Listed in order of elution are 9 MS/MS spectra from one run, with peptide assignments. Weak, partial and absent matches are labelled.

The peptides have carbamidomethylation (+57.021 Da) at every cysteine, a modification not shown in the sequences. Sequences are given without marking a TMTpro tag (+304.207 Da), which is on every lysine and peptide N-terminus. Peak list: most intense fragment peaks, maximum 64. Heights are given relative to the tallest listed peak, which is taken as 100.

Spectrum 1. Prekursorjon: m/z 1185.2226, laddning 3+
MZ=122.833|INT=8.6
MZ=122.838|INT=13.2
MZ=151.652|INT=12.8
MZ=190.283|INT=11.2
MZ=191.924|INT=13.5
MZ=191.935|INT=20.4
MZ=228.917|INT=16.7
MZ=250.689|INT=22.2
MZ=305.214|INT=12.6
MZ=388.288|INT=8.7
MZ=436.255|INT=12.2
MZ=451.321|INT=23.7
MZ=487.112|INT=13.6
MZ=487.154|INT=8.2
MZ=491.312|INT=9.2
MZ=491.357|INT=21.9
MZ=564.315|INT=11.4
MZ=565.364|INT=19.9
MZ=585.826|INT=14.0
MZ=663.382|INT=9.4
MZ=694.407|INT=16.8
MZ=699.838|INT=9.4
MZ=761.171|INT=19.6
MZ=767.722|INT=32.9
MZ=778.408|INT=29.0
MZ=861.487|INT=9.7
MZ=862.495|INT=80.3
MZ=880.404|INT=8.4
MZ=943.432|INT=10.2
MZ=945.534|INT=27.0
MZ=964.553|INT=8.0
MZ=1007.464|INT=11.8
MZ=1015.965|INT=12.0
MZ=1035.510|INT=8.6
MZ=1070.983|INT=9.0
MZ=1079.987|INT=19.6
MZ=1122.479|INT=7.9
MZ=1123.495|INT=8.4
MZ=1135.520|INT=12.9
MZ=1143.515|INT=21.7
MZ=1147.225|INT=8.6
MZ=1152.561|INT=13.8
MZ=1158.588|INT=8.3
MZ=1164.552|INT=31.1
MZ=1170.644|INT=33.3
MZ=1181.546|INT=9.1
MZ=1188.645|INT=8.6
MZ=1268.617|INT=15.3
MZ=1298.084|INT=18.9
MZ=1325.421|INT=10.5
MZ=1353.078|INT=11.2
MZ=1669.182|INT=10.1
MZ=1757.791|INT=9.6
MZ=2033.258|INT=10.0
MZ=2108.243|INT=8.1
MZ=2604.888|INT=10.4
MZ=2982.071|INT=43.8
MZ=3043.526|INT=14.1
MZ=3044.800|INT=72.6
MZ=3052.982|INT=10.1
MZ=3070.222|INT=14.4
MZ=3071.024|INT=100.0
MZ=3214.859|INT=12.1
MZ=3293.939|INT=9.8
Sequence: MQVDQEEPHTEEQQQQP[Oxidation]QT[Phospho]PAENK (tentative) or MQVDQEEPH[Oxidation]TEEQQQQPQT[Phospho]PAENK (speculative) or MQVDQEEP[Oxidation]HTEEQQQQPQT[Phospho]PAENK (speculative)
Localization is not certain.
From protein: Heat shock 70 kDa protein 4 (Hspa4, Q61316); Species: Mus musculus
Assignments (best match): {"intact tag": 305.21, "b1": 436.26, "y1": 451.32, "b2": 564.32, "y2": 565.36, "b3": 663.38, "y3": 694.41, "b9²⁺": 699.84, "b4": 778.41, "y5": 862.50, "b13²⁺": 943.43, "y6-H3PO4": 945.53, "b14²⁺": 1007.46, "b6": 1035.51, "b16²⁺": 1135.52, "parent-H3PO4³⁺": 1152.56, "b7": 1164.55, "b12": 1757.79}

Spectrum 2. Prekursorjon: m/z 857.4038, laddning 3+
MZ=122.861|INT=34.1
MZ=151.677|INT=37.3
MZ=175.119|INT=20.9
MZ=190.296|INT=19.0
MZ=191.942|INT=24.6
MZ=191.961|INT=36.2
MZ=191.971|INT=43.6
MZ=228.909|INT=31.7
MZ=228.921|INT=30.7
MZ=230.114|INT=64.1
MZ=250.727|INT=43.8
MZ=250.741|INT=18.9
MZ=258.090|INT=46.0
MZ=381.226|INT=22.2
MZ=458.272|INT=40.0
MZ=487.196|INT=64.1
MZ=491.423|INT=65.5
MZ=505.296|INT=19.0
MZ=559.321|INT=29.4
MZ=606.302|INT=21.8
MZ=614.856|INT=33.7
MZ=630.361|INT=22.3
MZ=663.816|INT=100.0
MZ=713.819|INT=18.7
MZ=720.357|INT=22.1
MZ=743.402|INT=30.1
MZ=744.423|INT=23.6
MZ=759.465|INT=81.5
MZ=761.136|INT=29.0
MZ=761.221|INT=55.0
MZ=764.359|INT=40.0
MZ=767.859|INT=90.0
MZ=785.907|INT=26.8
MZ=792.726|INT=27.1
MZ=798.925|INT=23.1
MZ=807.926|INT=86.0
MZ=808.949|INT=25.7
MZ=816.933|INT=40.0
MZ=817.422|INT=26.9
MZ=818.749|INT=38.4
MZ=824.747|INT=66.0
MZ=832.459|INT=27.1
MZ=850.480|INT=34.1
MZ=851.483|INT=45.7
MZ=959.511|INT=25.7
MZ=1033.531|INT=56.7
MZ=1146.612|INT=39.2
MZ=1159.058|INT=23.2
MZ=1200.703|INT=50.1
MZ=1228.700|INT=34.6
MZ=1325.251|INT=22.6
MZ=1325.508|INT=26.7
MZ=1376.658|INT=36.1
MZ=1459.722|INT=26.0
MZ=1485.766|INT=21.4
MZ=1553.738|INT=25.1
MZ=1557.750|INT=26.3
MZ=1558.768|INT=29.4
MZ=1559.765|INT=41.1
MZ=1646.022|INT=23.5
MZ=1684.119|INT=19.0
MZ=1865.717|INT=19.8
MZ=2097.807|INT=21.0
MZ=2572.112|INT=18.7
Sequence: EAGLS[Phospho]QSHDDLSNTTATPSVR (good) or EAGLSQS[Phospho]HDDLSNTTATPSVR (speculative)
Localization is not certain.
Modified residues: phosphorylation on S5; Molecular formula: C96[13C]7H170N29[15N]2O43P
Assignments (best match): {"y1": 175.12, "y4": 458.27, "b2": 505.30, "y5": 559.32, "b9-H3PO4²⁺": 606.30, "y6": 630.36, "b10-H3PO4²⁺": 663.82, "b11-H3PO4²⁺": 720.36, "b5-H3PO4": 744.42, "parent-H3PO4³⁺": 824.75, "y8": 832.46, "b7-H3PO4": 959.51, "y10": 1033.53, "y11": 1146.61, "y13": 1376.66}

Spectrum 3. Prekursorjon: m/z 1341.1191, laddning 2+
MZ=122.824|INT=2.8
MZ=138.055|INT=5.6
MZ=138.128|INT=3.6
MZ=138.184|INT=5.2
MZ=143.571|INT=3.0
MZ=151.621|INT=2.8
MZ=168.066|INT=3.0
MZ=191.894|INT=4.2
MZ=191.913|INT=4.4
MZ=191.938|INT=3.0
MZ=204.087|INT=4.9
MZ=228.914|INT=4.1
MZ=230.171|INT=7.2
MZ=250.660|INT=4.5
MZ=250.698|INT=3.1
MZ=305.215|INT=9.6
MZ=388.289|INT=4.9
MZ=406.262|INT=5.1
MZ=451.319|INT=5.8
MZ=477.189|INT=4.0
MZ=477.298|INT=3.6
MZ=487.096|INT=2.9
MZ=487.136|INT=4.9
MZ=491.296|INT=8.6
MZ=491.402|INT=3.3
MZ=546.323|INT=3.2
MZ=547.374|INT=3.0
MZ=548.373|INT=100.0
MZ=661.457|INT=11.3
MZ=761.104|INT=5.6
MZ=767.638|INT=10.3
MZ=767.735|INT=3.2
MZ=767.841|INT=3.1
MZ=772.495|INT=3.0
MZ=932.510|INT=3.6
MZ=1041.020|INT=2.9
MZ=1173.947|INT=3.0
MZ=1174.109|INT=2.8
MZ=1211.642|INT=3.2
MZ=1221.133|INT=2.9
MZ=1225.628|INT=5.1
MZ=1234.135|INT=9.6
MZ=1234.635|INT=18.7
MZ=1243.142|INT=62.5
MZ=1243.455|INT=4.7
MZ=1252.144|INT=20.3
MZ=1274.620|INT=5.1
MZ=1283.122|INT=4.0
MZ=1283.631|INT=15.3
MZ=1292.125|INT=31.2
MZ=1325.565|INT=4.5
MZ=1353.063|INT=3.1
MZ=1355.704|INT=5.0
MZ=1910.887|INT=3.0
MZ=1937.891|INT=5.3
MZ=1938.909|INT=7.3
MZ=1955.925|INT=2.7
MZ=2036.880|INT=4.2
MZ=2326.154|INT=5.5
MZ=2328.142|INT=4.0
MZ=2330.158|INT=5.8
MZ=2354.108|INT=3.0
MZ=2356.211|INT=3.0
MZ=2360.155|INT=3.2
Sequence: TAS[Phospho]ETRS[Phospho]EGSEYEEIPK (fair) or TASET[Phospho]RS[Phospho]EGSEYEEIPK (speculative)
Localization is not certain.
From protein: Protein PRRC2A (Prrc2a, Q7TSC1); Species: Mus musculus
Assignments (best match): {"intact tag": 305.22, "b1": 406.26, "y1": 451.32, "b2": 477.30, "b3-H3PO4": 546.32, "y2": 548.37, "y3": 661.46, "y4-H2O": 772.50, "b6-H3PO4": 932.51, "y7": 1211.64, "parent-H3PO4²⁺": 1292.13, "y9": 1355.70}

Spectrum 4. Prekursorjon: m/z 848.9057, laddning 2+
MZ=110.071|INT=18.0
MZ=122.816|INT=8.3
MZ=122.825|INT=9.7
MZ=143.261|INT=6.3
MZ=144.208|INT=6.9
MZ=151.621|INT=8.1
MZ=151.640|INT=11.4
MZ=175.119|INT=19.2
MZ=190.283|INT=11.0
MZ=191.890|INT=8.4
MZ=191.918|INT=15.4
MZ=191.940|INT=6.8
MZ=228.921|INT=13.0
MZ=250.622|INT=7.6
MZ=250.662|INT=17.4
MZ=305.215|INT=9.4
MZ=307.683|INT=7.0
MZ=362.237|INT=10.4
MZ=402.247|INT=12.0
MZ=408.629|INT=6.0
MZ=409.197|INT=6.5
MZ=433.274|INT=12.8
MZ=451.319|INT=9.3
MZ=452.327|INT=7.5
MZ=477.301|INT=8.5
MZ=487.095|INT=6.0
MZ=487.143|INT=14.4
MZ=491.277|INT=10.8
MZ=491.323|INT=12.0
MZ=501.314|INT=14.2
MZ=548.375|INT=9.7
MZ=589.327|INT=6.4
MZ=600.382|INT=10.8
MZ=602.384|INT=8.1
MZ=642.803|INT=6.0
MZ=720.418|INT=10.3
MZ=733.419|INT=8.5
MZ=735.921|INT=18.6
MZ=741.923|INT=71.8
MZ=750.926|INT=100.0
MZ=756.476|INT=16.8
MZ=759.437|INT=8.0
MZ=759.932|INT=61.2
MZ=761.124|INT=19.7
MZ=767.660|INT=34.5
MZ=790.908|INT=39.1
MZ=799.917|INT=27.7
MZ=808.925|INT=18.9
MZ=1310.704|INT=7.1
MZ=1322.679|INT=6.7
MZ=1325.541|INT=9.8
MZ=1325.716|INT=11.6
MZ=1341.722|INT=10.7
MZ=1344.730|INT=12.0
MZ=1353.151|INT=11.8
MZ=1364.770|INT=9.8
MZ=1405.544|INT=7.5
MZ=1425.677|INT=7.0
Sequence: GASS[Phospho]SS[Phospho]GVVVQVR (speculative) or GAS[Phospho]SSS[Phospho]GVVVQVR (speculative) or GASS[Phospho]S[Phospho]SGVVVQVR (speculative) or GASSS[Phospho]S[Phospho]GVVVQVR (speculative)
Localization is not certain.
Assignments (best match): {"y1": 175.12, "intact tag": 305.22, "b1": 362.24, "y3": 402.25, "b2": 433.27, "y4": 501.31, "b4-H3PO4": 589.33, "y5": 600.38, "y7": 756.48, "parent-H3PO4²⁺": 799.92}

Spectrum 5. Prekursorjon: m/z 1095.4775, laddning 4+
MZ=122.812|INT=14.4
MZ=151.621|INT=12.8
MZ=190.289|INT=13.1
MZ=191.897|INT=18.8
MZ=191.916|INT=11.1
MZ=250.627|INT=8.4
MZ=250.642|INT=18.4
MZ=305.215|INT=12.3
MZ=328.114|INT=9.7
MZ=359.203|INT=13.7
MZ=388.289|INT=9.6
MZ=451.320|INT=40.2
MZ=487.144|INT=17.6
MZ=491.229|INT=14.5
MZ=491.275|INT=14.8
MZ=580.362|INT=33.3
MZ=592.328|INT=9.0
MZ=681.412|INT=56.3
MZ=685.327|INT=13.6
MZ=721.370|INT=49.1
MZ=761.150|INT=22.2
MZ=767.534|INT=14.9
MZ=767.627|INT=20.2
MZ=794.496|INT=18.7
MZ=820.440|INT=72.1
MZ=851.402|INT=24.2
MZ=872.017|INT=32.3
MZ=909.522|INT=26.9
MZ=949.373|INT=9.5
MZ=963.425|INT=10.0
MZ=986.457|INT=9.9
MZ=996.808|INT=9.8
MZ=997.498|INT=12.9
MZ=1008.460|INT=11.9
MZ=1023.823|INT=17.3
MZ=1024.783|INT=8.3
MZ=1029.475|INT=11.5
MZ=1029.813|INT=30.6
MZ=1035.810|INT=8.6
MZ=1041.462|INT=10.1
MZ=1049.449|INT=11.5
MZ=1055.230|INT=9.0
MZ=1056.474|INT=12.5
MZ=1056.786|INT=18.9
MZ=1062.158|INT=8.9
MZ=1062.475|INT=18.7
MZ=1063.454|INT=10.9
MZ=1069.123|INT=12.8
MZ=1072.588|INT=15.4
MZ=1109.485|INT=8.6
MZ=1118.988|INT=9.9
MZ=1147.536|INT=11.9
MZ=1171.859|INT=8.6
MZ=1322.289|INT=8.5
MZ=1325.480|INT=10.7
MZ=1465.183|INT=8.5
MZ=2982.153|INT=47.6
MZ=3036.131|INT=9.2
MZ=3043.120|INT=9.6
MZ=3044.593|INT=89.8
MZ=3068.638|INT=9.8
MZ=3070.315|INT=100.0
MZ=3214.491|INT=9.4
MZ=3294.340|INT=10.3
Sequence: SAEEVPDDVDM[Oxidation]EGNKES[Phospho]DDS[Phospho]DEEYDLTEK (good)
Modified residues: oxidation on M11, phosphorylation on S17 and phosphorylation on S20; Molecular formula: C156[13C]21H277N35[15N]6O80P2S; From protein: WD repeat-containing protein 75 (Wdr75, Q3U821); Species: Mus musculus
Assignments: {"intact tag": 305.22, "int(PDD)": 328.11, "y1": 451.32, "y2": 580.36, "b3": 592.33, "y3": 681.41, "b4": 721.37, "y4": 794.50, "b5": 820.44, "y5": 909.52, "y6": 1072.59, "b8": 1147.54}

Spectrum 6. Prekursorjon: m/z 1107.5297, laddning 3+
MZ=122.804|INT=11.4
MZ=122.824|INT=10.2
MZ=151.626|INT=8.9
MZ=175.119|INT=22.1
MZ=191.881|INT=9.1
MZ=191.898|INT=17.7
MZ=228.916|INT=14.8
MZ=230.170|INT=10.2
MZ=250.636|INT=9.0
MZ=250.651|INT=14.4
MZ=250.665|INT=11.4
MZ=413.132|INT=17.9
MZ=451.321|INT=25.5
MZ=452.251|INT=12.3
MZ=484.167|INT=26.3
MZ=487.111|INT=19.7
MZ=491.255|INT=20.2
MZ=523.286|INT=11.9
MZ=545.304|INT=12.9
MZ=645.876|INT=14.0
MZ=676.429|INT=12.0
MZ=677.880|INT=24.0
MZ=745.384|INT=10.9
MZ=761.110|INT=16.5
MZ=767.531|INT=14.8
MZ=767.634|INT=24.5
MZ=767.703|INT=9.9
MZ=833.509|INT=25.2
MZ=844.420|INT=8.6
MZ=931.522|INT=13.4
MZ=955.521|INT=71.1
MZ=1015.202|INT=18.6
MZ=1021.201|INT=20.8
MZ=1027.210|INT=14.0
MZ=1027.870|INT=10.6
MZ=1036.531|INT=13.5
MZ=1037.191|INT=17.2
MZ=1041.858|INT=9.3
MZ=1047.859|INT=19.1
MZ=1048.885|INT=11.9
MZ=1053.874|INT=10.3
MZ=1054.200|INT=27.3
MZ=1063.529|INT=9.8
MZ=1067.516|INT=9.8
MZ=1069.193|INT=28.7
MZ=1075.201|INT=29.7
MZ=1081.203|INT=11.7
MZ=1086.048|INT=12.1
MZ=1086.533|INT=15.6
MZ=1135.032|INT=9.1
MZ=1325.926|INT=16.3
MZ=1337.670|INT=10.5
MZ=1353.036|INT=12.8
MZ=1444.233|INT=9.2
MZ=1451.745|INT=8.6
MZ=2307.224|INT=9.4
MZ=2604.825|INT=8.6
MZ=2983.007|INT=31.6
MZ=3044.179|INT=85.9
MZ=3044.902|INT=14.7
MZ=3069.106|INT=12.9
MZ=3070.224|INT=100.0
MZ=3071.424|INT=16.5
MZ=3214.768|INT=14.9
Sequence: M[Oxidation]APTPIPTRS[Phospho]PSDSSTAST[Phospho]PIAEQIER (speculative) or M[Oxidation]APTPIPTRS[Phospho]PSDSS[Phospho]TASTPIAEQIER (speculative) or M[Oxidation]APTPIPTRS[Phospho]PSDSSTAS[Phospho]TPIAEQIER (speculative) or M[Oxidation]APTPIPTRS[Phospho]PSDS[Phospho]STASTPIAEQIER (speculative)
Localization is not certain.
Assignments (best match): {"y1": 175.12, "b1": 452.25, "b2": 523.29, "y4": 545.30, "b10-H3PO4²⁺": 677.88, "y6": 745.38, "b6": 931.52, "y8": 955.52}

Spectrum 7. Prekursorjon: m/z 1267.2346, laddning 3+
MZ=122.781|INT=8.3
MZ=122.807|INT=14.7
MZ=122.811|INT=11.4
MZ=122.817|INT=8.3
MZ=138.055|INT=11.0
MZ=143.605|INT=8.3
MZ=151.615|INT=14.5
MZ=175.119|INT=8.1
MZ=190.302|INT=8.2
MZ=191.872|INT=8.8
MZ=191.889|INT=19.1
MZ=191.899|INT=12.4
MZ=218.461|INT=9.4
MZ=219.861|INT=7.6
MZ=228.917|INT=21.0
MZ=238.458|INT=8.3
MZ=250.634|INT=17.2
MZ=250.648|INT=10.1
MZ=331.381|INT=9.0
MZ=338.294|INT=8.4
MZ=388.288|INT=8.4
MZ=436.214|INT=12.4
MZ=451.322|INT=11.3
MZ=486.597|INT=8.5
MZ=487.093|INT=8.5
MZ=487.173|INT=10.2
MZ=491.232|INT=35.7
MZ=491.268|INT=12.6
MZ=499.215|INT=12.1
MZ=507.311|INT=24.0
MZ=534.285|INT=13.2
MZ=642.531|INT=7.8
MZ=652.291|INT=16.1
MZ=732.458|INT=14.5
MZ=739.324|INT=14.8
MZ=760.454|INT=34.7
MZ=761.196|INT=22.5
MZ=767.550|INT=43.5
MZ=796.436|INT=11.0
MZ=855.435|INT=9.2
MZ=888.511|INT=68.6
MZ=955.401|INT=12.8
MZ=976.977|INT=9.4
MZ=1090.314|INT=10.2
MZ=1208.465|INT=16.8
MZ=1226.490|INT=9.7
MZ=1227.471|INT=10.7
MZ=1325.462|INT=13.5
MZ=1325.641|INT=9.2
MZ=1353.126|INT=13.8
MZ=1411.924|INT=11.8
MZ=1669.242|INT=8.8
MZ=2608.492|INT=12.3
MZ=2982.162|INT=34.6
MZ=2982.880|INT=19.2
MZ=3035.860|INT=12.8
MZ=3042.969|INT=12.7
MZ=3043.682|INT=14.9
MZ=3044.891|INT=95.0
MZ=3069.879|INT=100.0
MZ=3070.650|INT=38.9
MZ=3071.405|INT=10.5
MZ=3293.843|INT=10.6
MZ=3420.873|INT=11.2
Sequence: TTPGVQPT[Phospho]QGDAATQDLDFDLSSDSESSESSSR (speculative) or TTPGVQPTQGDAATQDLDFDLS[Phospho]SDSESSESSSR (speculative) or TTPGVQPTQGDAATQDLDFDLSS[Phospho]DSESSESSSR (speculative) or TTPGVQPTQGDAAT[Phospho]QDLDFDLSSDSESSESSSR (speculative)
Localization is not certain.
From protein: RNA polymerase II subunit A C-terminal domain phosphatase (Ctdp1, Q7TSG2); Species: Mus musculus
Assignments (best match): {"y1": 175.12, "y4": 436.21, "b2": 507.31, "y6": 652.29, "a5": 732.46, "y7": 739.32, "b5": 760.45, "b6": 888.51, "y9": 955.40, "y12-H2O": 1226.49, "y12-NH3": 1227.47}

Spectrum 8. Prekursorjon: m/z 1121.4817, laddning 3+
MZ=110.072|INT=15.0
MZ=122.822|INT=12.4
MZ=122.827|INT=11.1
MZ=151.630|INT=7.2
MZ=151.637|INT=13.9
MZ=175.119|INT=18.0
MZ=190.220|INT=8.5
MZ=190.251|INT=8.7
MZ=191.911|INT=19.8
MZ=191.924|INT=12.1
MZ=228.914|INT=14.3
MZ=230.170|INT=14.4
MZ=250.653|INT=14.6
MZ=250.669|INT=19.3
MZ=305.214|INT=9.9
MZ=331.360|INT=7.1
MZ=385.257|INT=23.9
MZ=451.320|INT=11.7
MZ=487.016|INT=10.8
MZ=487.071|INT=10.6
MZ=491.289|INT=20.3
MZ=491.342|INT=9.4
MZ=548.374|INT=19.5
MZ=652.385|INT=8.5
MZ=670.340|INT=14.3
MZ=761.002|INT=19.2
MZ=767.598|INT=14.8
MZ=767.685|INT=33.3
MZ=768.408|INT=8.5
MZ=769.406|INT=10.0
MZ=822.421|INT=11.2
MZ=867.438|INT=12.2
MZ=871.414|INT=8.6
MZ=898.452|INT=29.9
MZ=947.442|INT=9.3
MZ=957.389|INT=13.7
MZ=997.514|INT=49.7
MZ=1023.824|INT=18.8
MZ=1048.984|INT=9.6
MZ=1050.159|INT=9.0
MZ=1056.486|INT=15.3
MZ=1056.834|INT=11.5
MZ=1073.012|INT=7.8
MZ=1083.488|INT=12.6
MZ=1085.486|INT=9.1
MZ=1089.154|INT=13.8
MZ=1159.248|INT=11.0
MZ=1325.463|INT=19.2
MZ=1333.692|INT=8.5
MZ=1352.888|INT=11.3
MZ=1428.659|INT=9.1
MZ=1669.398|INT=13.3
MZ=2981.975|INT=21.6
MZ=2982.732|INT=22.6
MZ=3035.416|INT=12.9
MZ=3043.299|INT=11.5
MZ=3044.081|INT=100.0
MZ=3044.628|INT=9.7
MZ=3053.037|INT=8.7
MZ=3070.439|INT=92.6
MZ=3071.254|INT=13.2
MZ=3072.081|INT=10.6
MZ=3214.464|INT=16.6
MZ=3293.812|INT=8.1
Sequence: YSDVEVPASVTGHSFAS[Phospho]DGDSGTCS[Phospho]PLR (tentative) or YSDVEVPASVTGHSFAS[Phospho]DGDS[Phospho]GTCSPLR (speculative) or YSDVEVPASVTGHSFAS[Phospho]DGDSGT[Phospho]CSPLR (speculative) or YSDVEVPASVTGHSFASDGDS[Phospho]GTCS[Phospho]PLR (speculative)
Localization is not certain.
Assignments (best match): {"imm H": 110.07, "y1": 175.12, "intact tag": 305.21, "y3": 385.26, "b3": 670.34, "b4": 769.41, "b14²⁺": 867.44, "b5": 898.45, "y8": 957.39, "b6": 997.51, "b10-H2O": 1333.69}

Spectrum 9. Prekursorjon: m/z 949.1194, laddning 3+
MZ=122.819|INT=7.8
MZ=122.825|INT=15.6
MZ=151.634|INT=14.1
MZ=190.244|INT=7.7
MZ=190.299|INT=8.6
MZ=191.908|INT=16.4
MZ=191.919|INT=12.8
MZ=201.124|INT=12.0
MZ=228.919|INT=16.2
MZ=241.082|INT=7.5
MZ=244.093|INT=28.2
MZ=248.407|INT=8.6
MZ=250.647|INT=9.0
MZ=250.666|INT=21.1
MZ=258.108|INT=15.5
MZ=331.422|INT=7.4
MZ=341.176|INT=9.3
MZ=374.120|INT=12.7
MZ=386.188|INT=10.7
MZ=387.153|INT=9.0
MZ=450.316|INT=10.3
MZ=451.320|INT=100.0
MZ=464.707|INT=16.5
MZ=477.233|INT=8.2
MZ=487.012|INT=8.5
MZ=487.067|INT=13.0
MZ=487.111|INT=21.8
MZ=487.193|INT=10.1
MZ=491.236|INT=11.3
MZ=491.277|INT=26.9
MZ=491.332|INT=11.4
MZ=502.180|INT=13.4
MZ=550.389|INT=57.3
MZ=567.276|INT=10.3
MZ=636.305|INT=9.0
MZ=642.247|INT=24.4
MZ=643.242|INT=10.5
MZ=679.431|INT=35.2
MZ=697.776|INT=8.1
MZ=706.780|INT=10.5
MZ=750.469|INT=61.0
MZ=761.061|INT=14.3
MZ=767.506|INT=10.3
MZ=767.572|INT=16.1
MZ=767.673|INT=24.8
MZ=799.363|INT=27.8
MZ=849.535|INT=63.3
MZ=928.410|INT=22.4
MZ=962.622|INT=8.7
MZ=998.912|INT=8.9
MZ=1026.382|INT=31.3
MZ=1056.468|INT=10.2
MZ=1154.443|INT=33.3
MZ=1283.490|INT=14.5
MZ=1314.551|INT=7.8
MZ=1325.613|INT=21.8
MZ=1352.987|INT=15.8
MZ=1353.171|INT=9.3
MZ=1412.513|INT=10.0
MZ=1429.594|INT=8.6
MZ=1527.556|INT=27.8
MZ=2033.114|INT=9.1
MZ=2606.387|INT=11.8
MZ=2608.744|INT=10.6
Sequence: M[Oxidation]DS[Phospho]YEQEEDIDQIVAEVK (firm)
Modified residues: oxidation on M1 and phosphorylation on S3; Molecular formula: C106[13C]14H192N23[15N]4O47PS; From protein: Amyloid-beta A4 precursor protein-binding family A member 1 (Apba1, B2RUJ5); Species: Mus musculus
Assignments: {"int(DQ)": 244.09, "int(EQ)": 258.11, "int(EED)": 374.12, "int(EQE)": 387.15, "y1": 451.32, "int(QEED)": 502.18, "y2": 550.39, "b2": 567.28, "b3-H3PO4": 636.31, "y3": 679.43, "y4": 750.47, "b4-H3PO4": 799.36, "y5": 849.54, "b5-H3PO4": 928.41, "y6": 962.62, "b5": 1026.38, "b6-H3PO4": 1056.47, "b6": 1154.44, "b7": 1283.49, "b8-H3PO4": 1314.55, "b8": 1412.51, "b9": 1527.56}

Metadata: In terms of species, the sample is from Mus musculus. The study characterises knock-in mice carrying a human autism-linked Dyrk1a frameshift mutation (I48K) and tests whether early chronic lithium treatment rescues their phenotypes. Whole-brain phospho-proteomes were compared between wild-type and mutant mice, vehicle- or lithium-treated, at postnatal day 21. Only two fraction runs are deposited, so each run likely holds several conditions. Recorded for this sample: material: whole brain; time: postnatal day 21; extract: phosphopeptide immunoaffinity enrichment. Enzyme: trypsin. Acquisition: HCD on Orbitrap Fusion.